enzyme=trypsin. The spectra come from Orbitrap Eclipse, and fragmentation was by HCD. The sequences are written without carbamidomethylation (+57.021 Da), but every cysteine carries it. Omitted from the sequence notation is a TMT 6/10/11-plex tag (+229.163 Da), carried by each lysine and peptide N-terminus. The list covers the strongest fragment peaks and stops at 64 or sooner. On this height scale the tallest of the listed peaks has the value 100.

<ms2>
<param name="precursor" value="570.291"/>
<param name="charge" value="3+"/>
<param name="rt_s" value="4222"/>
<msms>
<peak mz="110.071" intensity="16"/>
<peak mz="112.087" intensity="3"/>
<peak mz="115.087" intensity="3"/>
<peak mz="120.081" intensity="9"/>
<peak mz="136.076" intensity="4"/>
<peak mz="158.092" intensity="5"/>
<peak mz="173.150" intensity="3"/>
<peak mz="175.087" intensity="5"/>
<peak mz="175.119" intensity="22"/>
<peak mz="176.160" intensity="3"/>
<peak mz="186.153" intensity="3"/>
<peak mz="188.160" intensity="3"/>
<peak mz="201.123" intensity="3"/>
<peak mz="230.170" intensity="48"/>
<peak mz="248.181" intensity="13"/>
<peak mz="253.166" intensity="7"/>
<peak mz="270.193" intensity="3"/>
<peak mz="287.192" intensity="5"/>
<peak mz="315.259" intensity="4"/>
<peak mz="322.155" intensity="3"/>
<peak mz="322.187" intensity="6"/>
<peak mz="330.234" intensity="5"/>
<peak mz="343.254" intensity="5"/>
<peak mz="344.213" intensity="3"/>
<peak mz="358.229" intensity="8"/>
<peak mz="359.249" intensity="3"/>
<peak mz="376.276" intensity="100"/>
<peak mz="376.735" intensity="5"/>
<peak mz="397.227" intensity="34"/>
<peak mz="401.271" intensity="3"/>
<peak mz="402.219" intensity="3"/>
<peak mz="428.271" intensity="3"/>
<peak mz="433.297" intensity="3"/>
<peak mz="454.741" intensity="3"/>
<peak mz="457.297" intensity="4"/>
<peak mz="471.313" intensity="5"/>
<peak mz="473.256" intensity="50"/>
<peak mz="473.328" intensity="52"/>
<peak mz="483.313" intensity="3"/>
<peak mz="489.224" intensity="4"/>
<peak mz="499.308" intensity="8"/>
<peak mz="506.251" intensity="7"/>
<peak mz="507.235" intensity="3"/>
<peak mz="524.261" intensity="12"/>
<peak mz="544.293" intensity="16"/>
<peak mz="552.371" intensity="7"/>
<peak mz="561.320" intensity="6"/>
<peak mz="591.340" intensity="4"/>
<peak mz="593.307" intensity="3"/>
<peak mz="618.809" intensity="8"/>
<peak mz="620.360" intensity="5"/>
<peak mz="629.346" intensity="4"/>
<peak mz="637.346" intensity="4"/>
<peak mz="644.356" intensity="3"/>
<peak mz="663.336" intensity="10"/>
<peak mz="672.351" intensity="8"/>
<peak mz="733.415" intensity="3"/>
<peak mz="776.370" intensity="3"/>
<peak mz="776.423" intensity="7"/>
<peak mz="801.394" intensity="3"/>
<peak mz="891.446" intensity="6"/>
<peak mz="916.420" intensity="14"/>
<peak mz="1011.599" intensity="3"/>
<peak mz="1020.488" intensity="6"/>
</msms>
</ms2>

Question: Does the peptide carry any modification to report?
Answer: Yes, oxidation on W10.

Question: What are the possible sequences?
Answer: GADAQEDLRW(+15.99)FR
Conf.: 90%
Other possibilities: none

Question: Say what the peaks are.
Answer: 112.087 Imm-R-NH3 | 120.081 Imm-F | 158.092 y1-NH3 | 175.119 y1 | 230.170 intact tag | 287.192 b1 | 322.187 y2 | 330.234 a2 | 358.229 b2 | 397.227 y5(2+) | 454.741 y6(2+) | 473.256 b3 | 506.251 y3-H2O | 507.235 y3-NH3 | 524.261 y3 | 544.293 b4 | 593.307 b9(2+) | 618.809 y9(2+) | 644.356 a5 | 663.336 y4-NH3 | 672.351 b5 | 776.423 y5-NH3 | 801.394 b6 | 891.446 y6-NH3 | 916.420 b7 | 1020.488 y7-NH3

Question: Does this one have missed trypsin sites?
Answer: Total missed: 1 (after R9).

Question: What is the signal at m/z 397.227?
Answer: That peak, m/z 397.227, is y5(2+): the last 5 residues (LRWFR), charge 2+.